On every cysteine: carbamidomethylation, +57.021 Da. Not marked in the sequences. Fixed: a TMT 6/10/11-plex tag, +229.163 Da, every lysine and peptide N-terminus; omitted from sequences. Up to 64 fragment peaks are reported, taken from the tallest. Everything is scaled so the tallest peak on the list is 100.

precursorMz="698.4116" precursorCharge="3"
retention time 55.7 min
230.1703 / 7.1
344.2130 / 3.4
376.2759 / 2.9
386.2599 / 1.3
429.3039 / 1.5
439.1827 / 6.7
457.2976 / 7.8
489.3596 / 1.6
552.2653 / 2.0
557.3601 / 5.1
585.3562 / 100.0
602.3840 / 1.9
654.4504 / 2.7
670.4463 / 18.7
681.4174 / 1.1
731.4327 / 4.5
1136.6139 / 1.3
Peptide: NLQIPPEDLIE[-18.0106]MLK
Certainty: 70%
Assigned peaks: 585.3562 is b3; 457.2976 is b2; 230.1703 is cleaved tag; 439.1827 is PPED internal; 557.3601 is a3; 731.4327 is y4; 344.2130 is b1; 376.2759 is y1; 552.2653 is PPEDL internal; 489.3596 is y2; 429.3039 is a2; 1136.6139 is b8; 681.4174 is b4-NH3

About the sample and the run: This one is from Rattus norvegicus. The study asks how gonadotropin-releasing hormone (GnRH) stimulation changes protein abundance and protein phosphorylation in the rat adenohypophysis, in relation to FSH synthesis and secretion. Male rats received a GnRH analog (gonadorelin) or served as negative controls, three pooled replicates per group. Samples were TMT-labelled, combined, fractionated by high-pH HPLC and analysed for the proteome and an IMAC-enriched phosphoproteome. The sample: material: adenohypophysis; multiplexed conditions: negative control and GnRH (gonadorelin) treated. Proteolytic enzyme: trypsin. Instrument and fragmentation method: Q Exactive HF, HCD.